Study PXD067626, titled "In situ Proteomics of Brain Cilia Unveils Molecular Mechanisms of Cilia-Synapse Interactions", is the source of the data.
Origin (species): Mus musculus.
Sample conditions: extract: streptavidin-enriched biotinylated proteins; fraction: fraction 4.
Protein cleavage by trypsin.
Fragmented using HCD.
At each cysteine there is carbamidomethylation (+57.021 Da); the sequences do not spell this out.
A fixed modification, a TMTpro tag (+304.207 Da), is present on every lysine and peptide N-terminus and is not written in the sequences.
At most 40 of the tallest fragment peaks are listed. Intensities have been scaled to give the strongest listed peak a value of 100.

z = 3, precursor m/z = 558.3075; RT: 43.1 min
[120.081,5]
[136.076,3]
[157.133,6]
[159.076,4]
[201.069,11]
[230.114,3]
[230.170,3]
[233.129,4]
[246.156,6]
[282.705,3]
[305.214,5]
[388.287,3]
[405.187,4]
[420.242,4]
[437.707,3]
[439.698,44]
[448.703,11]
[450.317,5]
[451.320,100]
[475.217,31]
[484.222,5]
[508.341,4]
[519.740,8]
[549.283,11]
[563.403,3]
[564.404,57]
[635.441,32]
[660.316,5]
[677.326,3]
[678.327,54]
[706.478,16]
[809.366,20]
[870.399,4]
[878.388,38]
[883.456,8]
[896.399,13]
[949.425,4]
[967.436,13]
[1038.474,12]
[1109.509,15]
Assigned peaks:
| m/z | ion |
|---|---|
| 159.076 | int SA |
| 230.114 | int SAA |
| 282.705 | y2^2 |
| 305.214 | cleaved tag |
| 420.242 | b1 |
| 451.320 | y1 |
| 549.283 | b2 |
| 564.404 | y2 |
| 635.441 | y3 |
| 660.316 | b3-H2O |
| 678.327 | b3 |
| 706.478 | y4 |
| 809.366 | b4 |
| 878.388 | b5-H2O |
| 896.399 | b5 |
| 949.425 | b6-H2O |
| 967.436 | b6 |
| 1038.474 | b7 |
| 1109.509 | b8 |
Leading candidate: DEEMSAAAIK
Est. probability: 0.99
Molecular formula: C59[13C]14H123N13[15N]4O24S
Monoisotopic mass: 1671.8999 Da
Mass error: +0.5 ppm
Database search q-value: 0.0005
From protein: Rho-associated protein kinase 2 (Rock2, P70336)